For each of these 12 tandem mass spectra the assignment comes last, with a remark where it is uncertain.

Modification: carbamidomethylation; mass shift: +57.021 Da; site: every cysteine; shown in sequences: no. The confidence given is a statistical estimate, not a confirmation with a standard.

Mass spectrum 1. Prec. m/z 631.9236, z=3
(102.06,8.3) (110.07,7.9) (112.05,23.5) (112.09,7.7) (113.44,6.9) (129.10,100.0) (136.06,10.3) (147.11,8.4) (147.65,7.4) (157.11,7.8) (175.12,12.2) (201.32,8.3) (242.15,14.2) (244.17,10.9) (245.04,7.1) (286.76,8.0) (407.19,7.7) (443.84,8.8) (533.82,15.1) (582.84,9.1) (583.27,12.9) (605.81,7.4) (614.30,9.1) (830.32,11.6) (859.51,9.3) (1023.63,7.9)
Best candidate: unidentified

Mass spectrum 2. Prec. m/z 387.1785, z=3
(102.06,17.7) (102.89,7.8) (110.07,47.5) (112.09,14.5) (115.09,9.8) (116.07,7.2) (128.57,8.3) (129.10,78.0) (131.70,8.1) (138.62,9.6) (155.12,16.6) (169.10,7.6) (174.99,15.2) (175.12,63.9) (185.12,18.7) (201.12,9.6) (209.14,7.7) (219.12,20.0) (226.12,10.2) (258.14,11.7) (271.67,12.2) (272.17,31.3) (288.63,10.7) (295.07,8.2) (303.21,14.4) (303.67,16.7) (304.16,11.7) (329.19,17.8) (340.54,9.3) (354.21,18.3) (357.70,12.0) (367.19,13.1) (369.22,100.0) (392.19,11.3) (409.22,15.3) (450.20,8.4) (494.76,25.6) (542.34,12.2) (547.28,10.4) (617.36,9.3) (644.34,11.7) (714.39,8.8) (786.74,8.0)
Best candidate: none found

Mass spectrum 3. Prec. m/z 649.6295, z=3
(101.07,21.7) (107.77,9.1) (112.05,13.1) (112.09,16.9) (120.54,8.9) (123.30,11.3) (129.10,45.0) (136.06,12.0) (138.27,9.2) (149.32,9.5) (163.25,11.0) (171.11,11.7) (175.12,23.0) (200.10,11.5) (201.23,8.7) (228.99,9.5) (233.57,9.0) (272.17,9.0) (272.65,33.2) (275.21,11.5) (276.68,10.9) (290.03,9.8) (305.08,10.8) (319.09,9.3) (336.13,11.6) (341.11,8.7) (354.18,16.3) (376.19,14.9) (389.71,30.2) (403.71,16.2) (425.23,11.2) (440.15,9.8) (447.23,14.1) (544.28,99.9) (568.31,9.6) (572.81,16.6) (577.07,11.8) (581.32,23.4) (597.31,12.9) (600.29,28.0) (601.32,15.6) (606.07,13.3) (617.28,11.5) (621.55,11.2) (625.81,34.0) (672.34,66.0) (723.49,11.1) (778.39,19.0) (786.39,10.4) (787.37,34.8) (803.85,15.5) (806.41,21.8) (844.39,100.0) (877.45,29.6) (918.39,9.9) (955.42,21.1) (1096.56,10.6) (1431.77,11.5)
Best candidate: not identified

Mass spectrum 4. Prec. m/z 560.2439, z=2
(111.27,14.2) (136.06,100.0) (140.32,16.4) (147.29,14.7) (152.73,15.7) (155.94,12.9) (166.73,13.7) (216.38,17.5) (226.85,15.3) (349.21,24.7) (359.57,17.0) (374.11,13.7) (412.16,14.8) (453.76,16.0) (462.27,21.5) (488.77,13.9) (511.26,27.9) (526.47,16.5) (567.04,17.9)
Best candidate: no confident match

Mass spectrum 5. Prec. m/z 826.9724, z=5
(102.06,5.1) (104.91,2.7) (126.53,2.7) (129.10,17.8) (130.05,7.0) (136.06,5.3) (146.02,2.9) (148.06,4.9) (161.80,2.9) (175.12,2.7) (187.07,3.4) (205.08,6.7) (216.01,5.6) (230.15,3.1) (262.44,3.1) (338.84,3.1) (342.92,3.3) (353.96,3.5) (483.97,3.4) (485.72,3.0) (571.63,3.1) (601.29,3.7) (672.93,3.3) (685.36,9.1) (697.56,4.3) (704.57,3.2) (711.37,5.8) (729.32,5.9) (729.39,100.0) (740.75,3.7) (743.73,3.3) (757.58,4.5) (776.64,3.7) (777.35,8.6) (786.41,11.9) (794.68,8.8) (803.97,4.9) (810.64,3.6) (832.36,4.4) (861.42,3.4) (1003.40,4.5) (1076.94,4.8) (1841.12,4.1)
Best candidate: not identified

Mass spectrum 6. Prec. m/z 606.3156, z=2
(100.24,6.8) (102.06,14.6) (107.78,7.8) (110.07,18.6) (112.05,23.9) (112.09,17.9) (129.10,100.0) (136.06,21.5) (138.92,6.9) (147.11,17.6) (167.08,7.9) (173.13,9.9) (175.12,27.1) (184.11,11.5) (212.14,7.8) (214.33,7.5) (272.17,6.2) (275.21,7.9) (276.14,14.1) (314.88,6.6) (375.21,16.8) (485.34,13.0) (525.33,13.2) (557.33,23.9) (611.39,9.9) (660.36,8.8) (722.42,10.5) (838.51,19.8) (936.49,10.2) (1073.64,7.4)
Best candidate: M(+15.99)KVQGS(+79.97)PLKK (high)
Mods: oxidation on M1 and phosphorylation on S6
Source protein: A-kinase anchor protein 12 (AKAP12, Q02952)
Peak labels: 147.11 -> y1; 275.21 -> y2; 485.34 -> y4; 936.49 -> y8; 276.14 -> b2; 375.21 -> b3; 129.10 -> y1-H2O; 611.39 -> y6-H3PO4; 838.51 -> y8-H3PO4; 212.14 -> b2-CH4SO; 557.33 -> precursor-H3PO4²⁺

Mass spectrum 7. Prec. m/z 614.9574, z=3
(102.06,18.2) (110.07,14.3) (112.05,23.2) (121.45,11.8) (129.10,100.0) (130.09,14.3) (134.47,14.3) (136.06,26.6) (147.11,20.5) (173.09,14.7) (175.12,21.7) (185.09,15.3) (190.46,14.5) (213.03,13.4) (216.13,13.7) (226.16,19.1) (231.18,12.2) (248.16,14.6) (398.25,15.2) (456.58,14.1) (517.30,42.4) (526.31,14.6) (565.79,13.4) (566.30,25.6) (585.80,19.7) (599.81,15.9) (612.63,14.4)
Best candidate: unidentified

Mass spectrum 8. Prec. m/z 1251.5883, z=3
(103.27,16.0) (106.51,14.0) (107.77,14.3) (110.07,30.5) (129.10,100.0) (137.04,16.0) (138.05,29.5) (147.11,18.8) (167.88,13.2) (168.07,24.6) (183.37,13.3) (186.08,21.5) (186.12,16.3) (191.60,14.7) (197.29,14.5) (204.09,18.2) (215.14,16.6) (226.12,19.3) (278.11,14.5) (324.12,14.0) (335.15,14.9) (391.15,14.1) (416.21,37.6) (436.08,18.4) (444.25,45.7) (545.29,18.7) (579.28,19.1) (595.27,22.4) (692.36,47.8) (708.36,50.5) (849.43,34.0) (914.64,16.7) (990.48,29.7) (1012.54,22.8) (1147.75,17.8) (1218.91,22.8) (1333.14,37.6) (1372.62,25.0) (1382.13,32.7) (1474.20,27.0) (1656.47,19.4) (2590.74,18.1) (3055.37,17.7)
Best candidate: unidentified

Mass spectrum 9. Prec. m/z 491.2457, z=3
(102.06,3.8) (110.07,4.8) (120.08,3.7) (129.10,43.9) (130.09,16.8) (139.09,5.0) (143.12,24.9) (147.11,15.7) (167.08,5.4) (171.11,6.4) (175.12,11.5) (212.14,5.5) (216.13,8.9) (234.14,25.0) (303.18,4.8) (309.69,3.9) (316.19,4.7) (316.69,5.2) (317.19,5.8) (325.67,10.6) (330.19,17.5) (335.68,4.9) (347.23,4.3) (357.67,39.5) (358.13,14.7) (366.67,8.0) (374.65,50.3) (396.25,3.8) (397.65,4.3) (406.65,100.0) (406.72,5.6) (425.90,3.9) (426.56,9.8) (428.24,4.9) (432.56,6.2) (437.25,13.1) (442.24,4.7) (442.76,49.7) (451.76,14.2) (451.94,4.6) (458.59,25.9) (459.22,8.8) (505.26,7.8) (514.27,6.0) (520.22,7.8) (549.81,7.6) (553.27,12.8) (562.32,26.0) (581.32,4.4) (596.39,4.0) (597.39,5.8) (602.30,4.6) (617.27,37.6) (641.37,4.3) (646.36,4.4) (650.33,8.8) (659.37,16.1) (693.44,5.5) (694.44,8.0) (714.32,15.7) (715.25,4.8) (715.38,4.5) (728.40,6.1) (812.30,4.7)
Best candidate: M(+15.99)KKELS(+79.97)PAGSISK (high)
Mods: oxidation on M1 and phosphorylation on S6
Source protein: Poly(A)-specific ribonuclease PARN (PARN, O95453)
Peak labels: 147.11 -> y1; 234.14 -> y2; 347.23 -> y3; 562.32 -> y6; 659.37 -> y7; 330.19 -> y7²⁺; 646.36 -> b5; 129.10 -> y1-H2O; 130.09 -> y1-NH3; 216.13 -> y2-H2O; 728.40 -> y8-H3PO4; 549.81 -> y11-H3PO4²⁺; 212.14 -> b2-CH4SO; 715.38 -> b6-H3PO4; 406.72 -> b7-H3PO4²⁺; 442.24 -> b8-H3PO4²⁺; 514.27 -> b10-H3PO4²⁺; 458.59 -> precursor-H3PO4³⁺; 102.06 -> imm(E)

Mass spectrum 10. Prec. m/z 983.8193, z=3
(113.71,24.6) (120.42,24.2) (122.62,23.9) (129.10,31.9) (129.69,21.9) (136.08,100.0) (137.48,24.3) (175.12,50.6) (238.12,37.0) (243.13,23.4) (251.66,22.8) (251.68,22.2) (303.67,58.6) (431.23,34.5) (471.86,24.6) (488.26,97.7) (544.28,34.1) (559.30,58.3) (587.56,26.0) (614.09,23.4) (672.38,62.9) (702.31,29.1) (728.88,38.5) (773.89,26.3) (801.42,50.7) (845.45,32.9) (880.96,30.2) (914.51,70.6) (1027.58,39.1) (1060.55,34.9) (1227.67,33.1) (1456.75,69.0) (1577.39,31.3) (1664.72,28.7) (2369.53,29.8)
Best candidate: unassigned

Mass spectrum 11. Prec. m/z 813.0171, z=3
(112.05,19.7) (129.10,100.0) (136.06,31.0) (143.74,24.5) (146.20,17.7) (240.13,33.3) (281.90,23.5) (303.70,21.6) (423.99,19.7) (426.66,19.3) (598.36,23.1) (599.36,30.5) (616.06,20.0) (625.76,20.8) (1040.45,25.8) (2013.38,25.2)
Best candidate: unknown

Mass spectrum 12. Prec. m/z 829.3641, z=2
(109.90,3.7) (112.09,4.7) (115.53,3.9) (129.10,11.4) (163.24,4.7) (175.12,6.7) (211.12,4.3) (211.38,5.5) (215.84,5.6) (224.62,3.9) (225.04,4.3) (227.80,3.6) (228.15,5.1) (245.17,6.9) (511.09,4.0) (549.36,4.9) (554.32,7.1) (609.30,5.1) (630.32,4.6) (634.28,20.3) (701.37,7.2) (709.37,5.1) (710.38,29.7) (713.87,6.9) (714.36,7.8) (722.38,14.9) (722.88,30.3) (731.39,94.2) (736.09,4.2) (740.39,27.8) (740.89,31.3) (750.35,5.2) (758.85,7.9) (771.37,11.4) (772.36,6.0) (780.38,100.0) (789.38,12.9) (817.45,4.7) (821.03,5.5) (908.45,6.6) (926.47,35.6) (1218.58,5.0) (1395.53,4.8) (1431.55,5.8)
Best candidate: no reliable match

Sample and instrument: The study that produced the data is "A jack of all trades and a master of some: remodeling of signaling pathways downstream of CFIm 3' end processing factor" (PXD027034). The sample analysed here came from Homo sapiens. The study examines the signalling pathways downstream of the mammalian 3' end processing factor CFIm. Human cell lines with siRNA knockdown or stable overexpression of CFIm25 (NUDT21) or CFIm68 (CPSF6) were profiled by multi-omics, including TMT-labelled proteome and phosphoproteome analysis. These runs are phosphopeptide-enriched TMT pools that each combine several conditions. Spectra from Q Exactive HF.